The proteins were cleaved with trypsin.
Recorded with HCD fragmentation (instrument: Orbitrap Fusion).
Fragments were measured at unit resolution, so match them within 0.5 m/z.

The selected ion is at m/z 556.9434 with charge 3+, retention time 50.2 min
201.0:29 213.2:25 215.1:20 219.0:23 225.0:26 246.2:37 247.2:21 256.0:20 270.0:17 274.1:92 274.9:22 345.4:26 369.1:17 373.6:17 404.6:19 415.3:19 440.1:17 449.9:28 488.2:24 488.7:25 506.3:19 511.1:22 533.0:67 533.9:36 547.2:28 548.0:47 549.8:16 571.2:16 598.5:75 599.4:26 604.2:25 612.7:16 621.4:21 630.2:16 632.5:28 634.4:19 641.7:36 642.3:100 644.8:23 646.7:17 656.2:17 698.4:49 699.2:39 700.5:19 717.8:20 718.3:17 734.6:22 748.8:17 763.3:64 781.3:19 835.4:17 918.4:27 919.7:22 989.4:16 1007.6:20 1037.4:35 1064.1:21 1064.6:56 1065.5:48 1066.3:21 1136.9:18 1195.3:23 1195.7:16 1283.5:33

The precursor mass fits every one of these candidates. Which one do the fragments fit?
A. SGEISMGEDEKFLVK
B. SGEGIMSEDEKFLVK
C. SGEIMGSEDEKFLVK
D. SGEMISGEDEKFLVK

Candidate A.

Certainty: 99%
Peak annotations: y2 246.2, b3-18 256.0, b3 274.1, y7(2+) 440.1, y4 506.3, y9(2+) 533.0, y10(2+) 598.5, y5 634.4, y11(2+) 642.3, b12(2+) 656.2, y12(2+) 698.4, y6 or y13(2+) 763.3, y8 1007.6, y9 1064.6, y9 isotope 1065.5, y10 1195.7